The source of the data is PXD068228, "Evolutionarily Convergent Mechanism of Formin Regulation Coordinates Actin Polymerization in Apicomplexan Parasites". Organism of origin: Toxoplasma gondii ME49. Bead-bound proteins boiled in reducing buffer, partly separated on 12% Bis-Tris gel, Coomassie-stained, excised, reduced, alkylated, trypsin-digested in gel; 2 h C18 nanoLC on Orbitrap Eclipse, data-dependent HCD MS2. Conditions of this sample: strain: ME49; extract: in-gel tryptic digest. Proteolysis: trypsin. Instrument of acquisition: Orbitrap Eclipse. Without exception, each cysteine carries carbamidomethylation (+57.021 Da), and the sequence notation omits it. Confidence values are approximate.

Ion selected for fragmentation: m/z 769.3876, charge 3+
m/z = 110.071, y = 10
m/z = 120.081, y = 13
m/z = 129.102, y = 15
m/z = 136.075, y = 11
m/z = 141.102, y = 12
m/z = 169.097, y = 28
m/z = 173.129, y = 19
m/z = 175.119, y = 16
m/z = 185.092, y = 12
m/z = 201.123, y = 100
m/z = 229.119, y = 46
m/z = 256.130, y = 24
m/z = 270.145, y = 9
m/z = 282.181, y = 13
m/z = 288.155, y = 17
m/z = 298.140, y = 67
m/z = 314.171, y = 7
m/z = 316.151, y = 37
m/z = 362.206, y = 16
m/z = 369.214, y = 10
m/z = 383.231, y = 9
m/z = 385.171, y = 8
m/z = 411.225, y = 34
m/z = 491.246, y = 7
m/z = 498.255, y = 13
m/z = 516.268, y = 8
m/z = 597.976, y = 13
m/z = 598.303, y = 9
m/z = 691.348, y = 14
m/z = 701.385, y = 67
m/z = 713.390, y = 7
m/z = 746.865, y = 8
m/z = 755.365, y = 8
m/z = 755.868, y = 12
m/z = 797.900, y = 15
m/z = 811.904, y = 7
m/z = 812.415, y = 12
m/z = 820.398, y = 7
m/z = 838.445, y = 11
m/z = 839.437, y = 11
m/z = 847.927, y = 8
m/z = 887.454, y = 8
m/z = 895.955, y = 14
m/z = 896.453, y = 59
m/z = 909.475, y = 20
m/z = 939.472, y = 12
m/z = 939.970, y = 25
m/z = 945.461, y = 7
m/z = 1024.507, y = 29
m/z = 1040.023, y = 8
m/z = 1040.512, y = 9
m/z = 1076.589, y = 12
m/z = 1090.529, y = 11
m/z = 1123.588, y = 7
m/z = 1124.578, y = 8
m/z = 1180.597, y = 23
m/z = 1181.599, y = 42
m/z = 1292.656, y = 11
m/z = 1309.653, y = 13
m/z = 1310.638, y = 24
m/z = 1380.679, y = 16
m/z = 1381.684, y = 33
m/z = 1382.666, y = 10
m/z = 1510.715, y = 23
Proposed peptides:
1. DLSISPALEAEGVDAHPLEGSAK (99%)
Chemical formula: C99H160N26O37
Calculated monoisotopic mass: 2305.1438 Da
Precursor error: -1.2 ppm
Bond coverage: 16 of 22
Protein's organism: Toxoplasma gondii
Order taken from the database: D1-L2, P6-A7, P17-L18, G20-K23
Ion assignments: 110.071 [imm(H)] | 129.102 [y(1)-H2O] | 141.102 [int(PA-CO)] | 169.097 [int(PA)] | 185.092 [int(SP)] | 201.123 [a(2)] | 229.119 [b(2)] | 256.130 [int(SPA)] | 282.181 [int(PAL)] | 288.155 [a(3)] | 298.140 [b(3)-H2O] | 314.171 [int(ALE)] | 316.151 [b(3)] | 362.206 [y(4)] | 369.214 [int(ISPA)] | 411.225 [b(4)-H2O] | 491.246 [y(5)] | 498.255 [b(5)-H2O] | 516.268 [b(5)] | 701.385 [y(7)] | 755.365 [y(15)^2+] | 755.868 [y(15)^2+ M+1] | 811.904 [y(16)^2+] | 838.445 [y(8)] | 895.955 [y(18)^2+] | 909.475 [y(9)] | 939.472 [y(19)^2+] | 939.970 [y(19)^2+ M+1] | 1024.507 [y(10)] | 1123.588 [y(11)] | 1180.597 [y(12)] | 1309.653 [y(13)] | 1380.679 [y(14)]